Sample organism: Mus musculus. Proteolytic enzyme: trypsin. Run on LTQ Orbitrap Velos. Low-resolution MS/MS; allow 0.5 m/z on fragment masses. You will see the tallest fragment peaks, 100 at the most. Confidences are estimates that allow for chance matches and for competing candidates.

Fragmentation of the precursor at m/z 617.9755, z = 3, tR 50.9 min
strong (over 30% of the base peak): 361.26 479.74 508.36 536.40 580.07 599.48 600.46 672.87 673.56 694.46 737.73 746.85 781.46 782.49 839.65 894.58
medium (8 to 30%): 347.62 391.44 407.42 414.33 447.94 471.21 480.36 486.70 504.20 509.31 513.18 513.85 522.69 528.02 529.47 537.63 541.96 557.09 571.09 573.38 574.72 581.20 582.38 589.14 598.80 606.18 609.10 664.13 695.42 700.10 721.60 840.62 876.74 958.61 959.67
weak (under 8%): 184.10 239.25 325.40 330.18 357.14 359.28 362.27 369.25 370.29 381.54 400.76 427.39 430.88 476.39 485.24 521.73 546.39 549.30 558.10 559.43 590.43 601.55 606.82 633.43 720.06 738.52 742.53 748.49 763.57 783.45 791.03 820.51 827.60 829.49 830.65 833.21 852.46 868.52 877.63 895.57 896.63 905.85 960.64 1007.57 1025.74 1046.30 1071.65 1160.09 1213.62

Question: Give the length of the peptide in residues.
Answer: Residues: 14.

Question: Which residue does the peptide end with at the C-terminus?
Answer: Arginine, R.

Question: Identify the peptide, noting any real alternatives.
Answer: VNRPSSWMLSWFWR
Confidence: confident

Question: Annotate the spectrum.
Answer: 361.26: y2, 508.36: y3, 694.46: y4, 781.46: y5, 391.44: y5(2+), 894.58: y6, 447.94: y6(2+), 1025.74: y7, 513.18: y7(2+), 606.18: y8(2+), 370.29: b3, 827.60: b7, 414.33: b7(2+), 958.61: b8, 479.74: b8(2+), 1071.65: b9, 580.07: b10(2+), 672.87: b11(2+), 746.85: b12(2+), 839.65: b13(2+), 1007.57: y7-H2O, 571.09: b10-H2O(2+), 664.13: b11-H2O(2+), 536.40: b9(2+) or b5-H2O, 362.27: y2 iso1, 509.31: y3 iso1, 695.42: y4 iso1, 782.49: y5 iso1, 895.57: y6 iso1, 959.67: b8 iso1

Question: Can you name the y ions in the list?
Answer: y2, y3, y4, y5, y6, y7 and y8.

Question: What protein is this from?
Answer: Cyclic nucleotide-gated channel beta-1 (Cngb1, E1AZ71), residues 127 to 140.